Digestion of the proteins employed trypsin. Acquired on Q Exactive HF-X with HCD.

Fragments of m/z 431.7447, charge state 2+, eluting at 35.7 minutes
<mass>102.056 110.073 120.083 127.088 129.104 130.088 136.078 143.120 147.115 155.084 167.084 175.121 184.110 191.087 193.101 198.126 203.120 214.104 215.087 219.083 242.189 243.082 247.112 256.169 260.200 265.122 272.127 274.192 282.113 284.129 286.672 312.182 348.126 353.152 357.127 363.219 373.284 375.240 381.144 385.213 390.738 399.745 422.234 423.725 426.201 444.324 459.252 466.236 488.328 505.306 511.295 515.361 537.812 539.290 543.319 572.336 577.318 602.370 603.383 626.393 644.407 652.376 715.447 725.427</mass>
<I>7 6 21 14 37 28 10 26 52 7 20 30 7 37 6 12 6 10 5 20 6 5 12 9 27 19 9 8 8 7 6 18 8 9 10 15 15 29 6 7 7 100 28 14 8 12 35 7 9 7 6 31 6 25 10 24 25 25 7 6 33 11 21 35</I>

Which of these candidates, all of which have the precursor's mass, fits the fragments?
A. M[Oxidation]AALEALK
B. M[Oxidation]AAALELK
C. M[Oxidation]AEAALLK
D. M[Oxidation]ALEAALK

C
The number of matched b and y ions is 5 for A, 5 for B, 9 for C and 5 for D.

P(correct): 99%
Annotated peaks:
  102.06 imm E
  129.10 y1-18
  130.09 y1-17
  147.12 y1
  155.08 b2-64
  191.09 a2
  219.08 b2
  242.19 y2-18
  256.17 internal-AAL
  260.20 y2
  272.13 internal-AEA
  284.13 b3-64
  348.13 b3
  373.28 y3
  385.21 internal-EAAL
  399.75 precursor-64^2
  426.20 b5-64
  444.32 y4
  515.36 y5
  539.29 b6-64
  626.39 y6-18
  644.41 y6
  652.38 b7-64
  715.45 y7